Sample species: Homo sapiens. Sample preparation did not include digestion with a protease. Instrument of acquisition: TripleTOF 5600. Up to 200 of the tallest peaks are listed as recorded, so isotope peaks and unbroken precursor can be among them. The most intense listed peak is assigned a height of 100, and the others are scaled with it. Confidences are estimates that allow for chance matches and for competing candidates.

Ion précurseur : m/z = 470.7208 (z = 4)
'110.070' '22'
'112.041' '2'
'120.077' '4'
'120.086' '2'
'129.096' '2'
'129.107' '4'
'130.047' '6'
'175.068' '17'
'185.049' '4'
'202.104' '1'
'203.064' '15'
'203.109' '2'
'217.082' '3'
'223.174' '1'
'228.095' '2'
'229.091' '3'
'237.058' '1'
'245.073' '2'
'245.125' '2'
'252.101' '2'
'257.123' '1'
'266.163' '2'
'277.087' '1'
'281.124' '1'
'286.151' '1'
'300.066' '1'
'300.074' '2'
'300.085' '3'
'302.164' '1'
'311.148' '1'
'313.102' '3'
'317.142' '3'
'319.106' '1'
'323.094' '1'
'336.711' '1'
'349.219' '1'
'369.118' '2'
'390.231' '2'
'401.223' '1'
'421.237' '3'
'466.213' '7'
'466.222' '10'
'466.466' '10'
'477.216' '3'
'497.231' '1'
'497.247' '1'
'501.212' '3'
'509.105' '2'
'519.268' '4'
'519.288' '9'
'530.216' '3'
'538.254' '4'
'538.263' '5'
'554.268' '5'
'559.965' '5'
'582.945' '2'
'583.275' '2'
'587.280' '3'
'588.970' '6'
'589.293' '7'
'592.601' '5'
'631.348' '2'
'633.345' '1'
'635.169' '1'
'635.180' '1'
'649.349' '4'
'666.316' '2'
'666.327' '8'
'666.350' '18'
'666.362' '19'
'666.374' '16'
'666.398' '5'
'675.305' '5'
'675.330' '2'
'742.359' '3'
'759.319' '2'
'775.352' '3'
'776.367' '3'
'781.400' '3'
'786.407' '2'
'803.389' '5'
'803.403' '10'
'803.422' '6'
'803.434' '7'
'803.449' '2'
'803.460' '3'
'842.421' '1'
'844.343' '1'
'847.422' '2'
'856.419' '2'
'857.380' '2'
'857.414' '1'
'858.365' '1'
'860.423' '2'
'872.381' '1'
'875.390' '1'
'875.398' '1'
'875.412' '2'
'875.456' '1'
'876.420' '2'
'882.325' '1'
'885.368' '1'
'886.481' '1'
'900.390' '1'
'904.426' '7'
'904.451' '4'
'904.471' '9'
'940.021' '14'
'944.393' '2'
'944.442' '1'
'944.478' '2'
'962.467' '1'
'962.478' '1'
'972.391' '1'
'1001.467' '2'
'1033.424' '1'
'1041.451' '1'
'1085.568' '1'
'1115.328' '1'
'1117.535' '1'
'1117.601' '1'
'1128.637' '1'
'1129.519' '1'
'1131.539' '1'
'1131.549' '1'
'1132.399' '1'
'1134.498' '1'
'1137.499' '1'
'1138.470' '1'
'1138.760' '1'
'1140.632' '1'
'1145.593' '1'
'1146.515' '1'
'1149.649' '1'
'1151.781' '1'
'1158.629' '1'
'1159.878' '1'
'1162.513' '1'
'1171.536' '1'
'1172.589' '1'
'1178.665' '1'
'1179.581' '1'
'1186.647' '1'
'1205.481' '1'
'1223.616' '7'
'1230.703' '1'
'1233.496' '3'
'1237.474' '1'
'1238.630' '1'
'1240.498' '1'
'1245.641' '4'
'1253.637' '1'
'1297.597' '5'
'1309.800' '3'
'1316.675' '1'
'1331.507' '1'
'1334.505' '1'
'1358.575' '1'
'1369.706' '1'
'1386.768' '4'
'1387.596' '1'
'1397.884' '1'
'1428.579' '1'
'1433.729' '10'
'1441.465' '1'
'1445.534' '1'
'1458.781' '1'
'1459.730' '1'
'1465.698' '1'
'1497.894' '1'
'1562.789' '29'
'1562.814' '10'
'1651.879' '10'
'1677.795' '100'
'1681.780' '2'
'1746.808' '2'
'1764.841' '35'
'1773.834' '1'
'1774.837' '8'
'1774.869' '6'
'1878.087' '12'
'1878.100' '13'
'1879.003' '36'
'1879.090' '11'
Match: DSDEERMITHFERSK (prob. 99%)
Mods: none
Formula: C77H122N24O29S
Monoisotopic mass: 1878.8530 Da
Mass error: +0.6 ppm
Bond coverage: 8 of 14
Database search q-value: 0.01
Source protein: Transmembrane protein 87A (TMEM87A, Q8NBN3)
Protein positions: 539-553
Observed mass: 1878.854 Da
Annotated peaks:
110.07  H immonium
175.07  a(2)
203.06  b(2)
217.08  DE-CO internal
245.07  DE internal
286.15  ER internal
300.09  b(3)-H2O
302.16  y(7)^3
466.22  parent-H2O^4
466.47  parent-NH3^4
519.29  y(4)
530.22  b(9)-H2O^2
588.97  y(14)^3
649.35  y(5)-NH3
666.36  y(5)
786.41  y(6)-NH3
803.42  y(6)
858.37  b(14)-H2O^2
886.48  y(7)-H2O
904.47  y(7)
1131.55  y(9)-NH3
1433.73  y(11)
1562.79  y(12)
1677.80  y(13)
1746.81  y(14)-H2O
1764.84  y(14)